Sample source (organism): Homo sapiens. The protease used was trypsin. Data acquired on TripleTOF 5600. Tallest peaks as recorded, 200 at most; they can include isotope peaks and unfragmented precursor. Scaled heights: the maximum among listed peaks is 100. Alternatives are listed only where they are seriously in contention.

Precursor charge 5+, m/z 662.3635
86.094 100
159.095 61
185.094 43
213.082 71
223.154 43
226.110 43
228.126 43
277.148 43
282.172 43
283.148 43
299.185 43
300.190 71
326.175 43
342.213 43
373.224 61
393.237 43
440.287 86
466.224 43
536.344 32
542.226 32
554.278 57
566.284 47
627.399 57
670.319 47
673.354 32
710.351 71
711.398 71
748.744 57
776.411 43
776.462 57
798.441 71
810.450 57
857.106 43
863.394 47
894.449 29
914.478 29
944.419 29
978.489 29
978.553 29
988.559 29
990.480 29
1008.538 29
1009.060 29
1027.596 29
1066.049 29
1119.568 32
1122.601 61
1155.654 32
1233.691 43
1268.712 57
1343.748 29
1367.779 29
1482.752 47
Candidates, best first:
1. SVLVLNIPDILDGPELHDVLEIHFQKPTR (prob. 0.90)
Formula: C151H243N39O44; Monoisotopic mass: 3306.7976 Da; Precursor error: -5.0 ppm; Matched intensity: 28%; Bonds covered: 9 of 28; Protein match: Interferon-induced 35 kDa protein (IFI35, P80217); Neutral mass: 3306.781 Da
Explained peaks:
  373.224 y3
  1268.712 y10
  1367.779 y11
  810.450 y13++
  1008.538 y17++
  1066.049 y18++
  1122.601 y19++
  748.744 y19+++
  857.106 y22+++
  300.190 b3
  440.287 int LVLN
  86.094 immonium L/I